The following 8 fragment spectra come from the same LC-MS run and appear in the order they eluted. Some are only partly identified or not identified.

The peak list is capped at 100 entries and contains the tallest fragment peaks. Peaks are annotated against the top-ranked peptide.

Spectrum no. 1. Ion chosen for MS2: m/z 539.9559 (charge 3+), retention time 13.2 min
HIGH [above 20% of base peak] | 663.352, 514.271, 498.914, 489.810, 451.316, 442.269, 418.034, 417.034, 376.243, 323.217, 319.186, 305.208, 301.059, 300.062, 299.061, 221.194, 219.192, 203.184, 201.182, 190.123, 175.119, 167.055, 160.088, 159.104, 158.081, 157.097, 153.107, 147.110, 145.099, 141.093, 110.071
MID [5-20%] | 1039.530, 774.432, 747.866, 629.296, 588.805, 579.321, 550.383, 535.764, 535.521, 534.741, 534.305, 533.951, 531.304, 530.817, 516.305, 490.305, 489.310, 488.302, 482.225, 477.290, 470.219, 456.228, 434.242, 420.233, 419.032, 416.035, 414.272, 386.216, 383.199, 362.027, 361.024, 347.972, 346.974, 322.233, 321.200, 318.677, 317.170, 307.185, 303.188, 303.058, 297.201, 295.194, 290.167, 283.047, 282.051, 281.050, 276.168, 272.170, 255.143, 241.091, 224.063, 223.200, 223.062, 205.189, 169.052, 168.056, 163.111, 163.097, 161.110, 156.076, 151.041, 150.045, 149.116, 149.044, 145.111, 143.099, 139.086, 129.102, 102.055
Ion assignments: 451.316 (y1 +K[+304.2054]) | 550.383 (y2 +V) | 1039.530 (y6) | 588.805 (y7++ +H) | 442.269 (b1 +[+304.2054]-H) | 579.321 (b2 +H) | 290.167 (b2++) | 318.677 (b3++ +G) | 383.199 (b4++ +E) | 470.219 (b5++ +C[+71.0371]) | 534.741 (b6++ +E) | 414.272 (a1) | 533.951 (precursor-H2O+++) | 102.055 (immonium E) | 110.071 (immonium H)
Sequence: [+304.2054]-HHGEC[+71.0371]EVK[+304.2054] (confidence 40%)

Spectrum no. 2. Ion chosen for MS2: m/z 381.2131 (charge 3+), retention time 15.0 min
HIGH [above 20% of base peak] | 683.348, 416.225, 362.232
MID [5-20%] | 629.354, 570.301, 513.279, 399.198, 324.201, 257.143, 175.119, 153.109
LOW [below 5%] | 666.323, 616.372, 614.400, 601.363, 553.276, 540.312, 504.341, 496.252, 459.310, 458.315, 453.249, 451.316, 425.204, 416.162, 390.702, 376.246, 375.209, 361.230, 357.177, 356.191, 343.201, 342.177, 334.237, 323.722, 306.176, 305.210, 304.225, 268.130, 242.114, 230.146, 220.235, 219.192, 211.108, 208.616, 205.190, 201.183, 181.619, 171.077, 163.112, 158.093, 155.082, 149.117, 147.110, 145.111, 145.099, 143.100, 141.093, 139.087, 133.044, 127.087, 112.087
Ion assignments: 175.119 (y1 +R) | 416.225 (y4 +P[+15.9949]GA) | 208.616 (y4++) | 513.279 (y5 +P) | 257.143 (y5++) | 570.301 (y6 +G) | 683.348 (y7 +P[+15.9949]) | 342.177 (y7++) | 390.702 (y8++ +P) | 362.232 (b1 +[+304.2054]-G) | 629.354 (b4 +PP[+15.9949]G) | 158.093 (y1-NH3) | 399.198 (y4-NH3) | 496.252 (y5-NH3) | 553.276 (y6-NH3) | 666.323 (y7-NH3) | 334.237 (a1) | 601.363 (a4) | 375.209 (precursor-H2O+++) | 127.087 (int GP-CO) | 155.082 (int GP) | 171.077 (int P[+15.9949]G) | 211.108 (int PP[+15.9949]) | 242.114 (int P[+15.9949]GA) | 268.130 (int PP[+15.9949]G) | 112.087 (immonium R-NH3) | 305.210 (tag ion)
Sequence: [+304.2054]-GPP[+15.9949]GPP[+15.9949]GAR (confidence 75%)

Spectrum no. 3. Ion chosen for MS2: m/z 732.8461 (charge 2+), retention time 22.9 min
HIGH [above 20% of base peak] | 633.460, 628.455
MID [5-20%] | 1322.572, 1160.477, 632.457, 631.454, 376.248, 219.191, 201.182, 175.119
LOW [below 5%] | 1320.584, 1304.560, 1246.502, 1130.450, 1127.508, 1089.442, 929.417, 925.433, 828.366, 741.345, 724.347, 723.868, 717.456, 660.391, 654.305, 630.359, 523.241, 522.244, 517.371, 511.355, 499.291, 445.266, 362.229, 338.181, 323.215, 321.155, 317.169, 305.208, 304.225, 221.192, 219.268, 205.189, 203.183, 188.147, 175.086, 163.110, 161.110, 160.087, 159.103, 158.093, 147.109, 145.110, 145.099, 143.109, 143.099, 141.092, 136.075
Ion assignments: 175.119 (y1 +R) | 338.181 (y2 +Y) | 654.305 (y4 +NW[+15.9949]) | 741.345 (y5 +S) | 828.366 (y6 +S) | 929.417 (y7 +T) | 1089.442 (y8 +C[+57.0215]) | 376.248 (b1 +[+304.2054]-A) | 724.347 (b4 +C[+57.0215]TS) | 925.433 (b6 +SN) | 1127.508 (b7 +W[+15.9949]) | 158.093 (y1-NH3) | 321.155 (y2-NH3) | 522.244 (y3-H2O) | 136.075 (immonium Y)
Sequence: [+304.2054]-AC[+57.0215]TSSNW[+15.9949]YR (confidence 40%)

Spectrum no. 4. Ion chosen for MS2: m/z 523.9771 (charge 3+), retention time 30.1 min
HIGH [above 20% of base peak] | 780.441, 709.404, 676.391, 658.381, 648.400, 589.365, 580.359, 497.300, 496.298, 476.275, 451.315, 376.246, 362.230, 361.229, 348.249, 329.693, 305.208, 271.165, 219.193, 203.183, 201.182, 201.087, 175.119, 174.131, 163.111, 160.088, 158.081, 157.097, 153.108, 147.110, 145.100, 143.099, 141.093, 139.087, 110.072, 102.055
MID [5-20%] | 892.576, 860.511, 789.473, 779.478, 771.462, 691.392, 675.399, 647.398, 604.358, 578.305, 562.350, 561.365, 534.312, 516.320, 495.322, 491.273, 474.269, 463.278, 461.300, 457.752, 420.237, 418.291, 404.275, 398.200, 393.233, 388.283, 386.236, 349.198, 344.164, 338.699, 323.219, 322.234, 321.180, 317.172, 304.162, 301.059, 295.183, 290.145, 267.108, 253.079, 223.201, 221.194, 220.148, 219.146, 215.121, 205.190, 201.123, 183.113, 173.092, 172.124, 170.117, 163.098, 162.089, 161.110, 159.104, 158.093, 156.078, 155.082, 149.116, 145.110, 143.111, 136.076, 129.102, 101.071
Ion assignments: 451.315 (y1 +K[+304.2054]) | 580.359 (y2 +E) | 709.404 (y3 +E) | 780.441 (y4 +A) | 362.230 (b1 +[+304.2054]-G) | 476.275 (b2 +N) | 589.365 (b3 +L) | 676.391 (b4 +S) | 789.473 (b5 +I) | 860.511 (b6 +A) | 562.350 (y2-H2O) | 691.392 (y3-H2O) | 658.381 (b4-H2O) | 771.462 (b5-H2O) | 561.365 (a3) | 648.400 (a4) | 102.055 (immonium E)
Sequence: [+304.2054]-GNLSIAEEK[+304.2054] isolated at M+1 (confidence 99%)

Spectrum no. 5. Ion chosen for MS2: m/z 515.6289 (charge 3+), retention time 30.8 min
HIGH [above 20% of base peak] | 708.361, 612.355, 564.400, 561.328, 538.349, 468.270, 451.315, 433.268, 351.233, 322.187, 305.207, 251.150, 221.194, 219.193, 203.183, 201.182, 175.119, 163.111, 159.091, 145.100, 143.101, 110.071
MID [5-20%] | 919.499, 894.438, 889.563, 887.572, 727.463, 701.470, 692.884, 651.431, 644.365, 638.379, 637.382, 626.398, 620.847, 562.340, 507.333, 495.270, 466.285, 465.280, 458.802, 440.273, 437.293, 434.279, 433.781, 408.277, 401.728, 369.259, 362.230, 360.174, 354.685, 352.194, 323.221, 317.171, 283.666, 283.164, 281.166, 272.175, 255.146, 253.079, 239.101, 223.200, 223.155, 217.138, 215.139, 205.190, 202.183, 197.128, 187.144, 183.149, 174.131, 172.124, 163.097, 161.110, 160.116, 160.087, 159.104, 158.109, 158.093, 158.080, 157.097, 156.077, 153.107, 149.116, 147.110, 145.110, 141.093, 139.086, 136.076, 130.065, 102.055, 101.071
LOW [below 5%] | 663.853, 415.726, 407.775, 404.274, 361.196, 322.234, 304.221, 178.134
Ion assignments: 451.315 (y1 +K[+304.2054]) | 538.349 (y2 +S) | 651.431 (y3 +I) | 433.268 (b1 +[+304.2054]-Q) | 561.328 (b2 +Q) | 708.361 (b3 +M[+15.9949]) | 894.438 (b4 +W) | 644.365 (b3-CH4SO) | 101.071 (immonium Q) | 159.091 (immonium W)
Sequence: [+304.2054]-QQM[+15.9949]WISK[+304.2054] (confidence 99%)

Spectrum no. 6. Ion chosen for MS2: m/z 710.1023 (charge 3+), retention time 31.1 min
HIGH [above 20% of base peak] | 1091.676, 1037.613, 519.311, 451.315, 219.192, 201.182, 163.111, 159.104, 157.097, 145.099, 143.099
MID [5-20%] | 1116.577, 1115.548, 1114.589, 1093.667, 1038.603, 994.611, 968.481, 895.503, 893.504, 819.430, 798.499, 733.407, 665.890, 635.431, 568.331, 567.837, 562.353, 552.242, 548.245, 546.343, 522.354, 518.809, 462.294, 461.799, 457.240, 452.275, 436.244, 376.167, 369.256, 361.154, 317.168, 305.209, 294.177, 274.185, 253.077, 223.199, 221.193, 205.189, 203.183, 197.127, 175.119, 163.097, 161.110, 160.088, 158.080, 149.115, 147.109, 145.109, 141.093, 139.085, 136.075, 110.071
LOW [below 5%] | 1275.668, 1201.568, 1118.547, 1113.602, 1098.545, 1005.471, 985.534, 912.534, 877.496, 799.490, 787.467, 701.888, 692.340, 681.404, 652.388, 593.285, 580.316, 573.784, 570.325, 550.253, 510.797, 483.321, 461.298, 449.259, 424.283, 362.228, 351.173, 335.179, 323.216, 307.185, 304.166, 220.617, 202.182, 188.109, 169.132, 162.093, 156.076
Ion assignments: 451.315 (y1 +K[+304.2054]) | 522.354 (y2 +A) | 635.431 (y3 +L) | 798.499 (y4 +Y) | 994.611 (y6 +PV) | 1091.676 (y7 +P) | 546.343 (y7++) | 369.256 (b1++ +[+304.2054]-K[+304.2054]) | 461.799 (b3++ +AN) | 1037.613 (b4 +D) | 519.311 (b4++) | 567.837 (b5++ +P) | 665.890 (b7++ +PV) | 510.797 (b4-NH3++) | 294.177 (int PPV) | 457.240 (int PPVY) | 570.325 (int PPVYL) | 136.075 (immonium Y) | 305.209 (tag ion)
Sequence: [+304.2054]-K[+304.2054]ANDPPVYLAK[+304.2054] (confidence 99%)

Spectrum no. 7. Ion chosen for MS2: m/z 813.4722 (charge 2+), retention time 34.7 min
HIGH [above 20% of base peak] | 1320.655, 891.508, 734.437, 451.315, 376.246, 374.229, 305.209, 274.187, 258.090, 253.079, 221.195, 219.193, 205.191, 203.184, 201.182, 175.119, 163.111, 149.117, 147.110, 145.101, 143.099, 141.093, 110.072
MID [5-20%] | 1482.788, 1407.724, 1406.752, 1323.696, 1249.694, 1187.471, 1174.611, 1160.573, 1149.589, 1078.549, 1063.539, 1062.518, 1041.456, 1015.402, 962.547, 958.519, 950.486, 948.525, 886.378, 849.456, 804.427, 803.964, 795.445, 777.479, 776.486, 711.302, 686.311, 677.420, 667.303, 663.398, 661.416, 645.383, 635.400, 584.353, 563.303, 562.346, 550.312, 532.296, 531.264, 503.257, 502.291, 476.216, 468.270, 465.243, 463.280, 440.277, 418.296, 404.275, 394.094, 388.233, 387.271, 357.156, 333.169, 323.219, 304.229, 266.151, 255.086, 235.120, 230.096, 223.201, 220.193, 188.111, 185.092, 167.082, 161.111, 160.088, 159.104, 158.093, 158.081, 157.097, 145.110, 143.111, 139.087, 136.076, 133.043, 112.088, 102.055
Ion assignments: 451.315 (y1 +K[+304.2054]) | 677.420 (y3 +PE) | 734.437 (y4 +G) | 849.456 (y5 +D) | 962.547 (y6 +L) | 1249.694 (y9 +SSI) | 376.246 (b1 +[+304.2054]-A) | 463.280 (b2 +S) | 550.312 (b3 +S) | 663.398 (b4 +I) | 776.486 (b5 +L) | 891.508 (b6 +D) | 948.525 (b7 +G) | 1174.611 (b9 +PE) | 562.346 (y2-H2O) | 532.296 (b3-H2O) | 645.383 (b4-H2O) | 635.400 (a4) | 803.964 (precursor-H2O++) | 102.055 (immonium E)
Sequence: [+304.2054]-ASSILDGPEK[+304.2054] isolated at M+1 (confidence 99%)

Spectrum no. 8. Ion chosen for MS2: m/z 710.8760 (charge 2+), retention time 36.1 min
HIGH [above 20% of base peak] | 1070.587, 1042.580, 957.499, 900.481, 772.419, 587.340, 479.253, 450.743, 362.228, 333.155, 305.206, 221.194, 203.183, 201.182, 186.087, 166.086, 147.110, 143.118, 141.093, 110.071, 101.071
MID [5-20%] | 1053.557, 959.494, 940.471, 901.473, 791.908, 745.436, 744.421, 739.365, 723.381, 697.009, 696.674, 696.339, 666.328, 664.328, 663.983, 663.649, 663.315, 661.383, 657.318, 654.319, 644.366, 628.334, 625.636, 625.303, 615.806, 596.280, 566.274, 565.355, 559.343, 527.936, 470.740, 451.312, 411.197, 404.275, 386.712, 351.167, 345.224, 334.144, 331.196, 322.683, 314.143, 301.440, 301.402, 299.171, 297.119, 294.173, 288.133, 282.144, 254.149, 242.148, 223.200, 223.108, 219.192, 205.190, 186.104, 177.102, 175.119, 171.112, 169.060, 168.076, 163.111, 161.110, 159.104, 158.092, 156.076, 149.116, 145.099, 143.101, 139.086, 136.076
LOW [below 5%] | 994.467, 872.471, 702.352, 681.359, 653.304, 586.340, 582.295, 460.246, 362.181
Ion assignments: 166.086 (y1 +F) | 223.108 (y2 +G) | 351.167 (y3 +Q) | 362.228 (b1 +[+304.2054]-G) | 587.340 (b3 +PQ) | 644.366 (b4 +G) | 772.419 (b5 +Q) | 900.481 (b6 +Q) | 957.499 (b7 +G) | 1070.587 (b8 +I) | 333.155 (y3-H2O) | 334.144 (y3-NH3) | 940.471 (b7-NH3) | 1053.557 (b8-NH3) | 559.343 (a3) | 702.352 (precursor-NH3++) | 299.171 (int QGI) | 314.143 (int QGQ) | 411.197 (int PQGQ) | 596.280 (int PQGQQG) | 101.071 (immonium Q)
Sequence: [+304.2054]-GPQGQQGIQGF (confidence 99%)

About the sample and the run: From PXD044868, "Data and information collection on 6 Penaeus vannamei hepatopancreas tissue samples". In terms of species, the sample is from Penaeus vannamei. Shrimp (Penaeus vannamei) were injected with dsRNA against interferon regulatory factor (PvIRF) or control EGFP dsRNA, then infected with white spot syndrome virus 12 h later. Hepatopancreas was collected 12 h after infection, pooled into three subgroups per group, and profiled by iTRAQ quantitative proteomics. Sample details: material: hepatopancreas; treatment: white spot syndrome virus infection; time: 12 h post infection. Peptides were generated by digestion with trypsin. Note that the instrument was Q Exactive HF.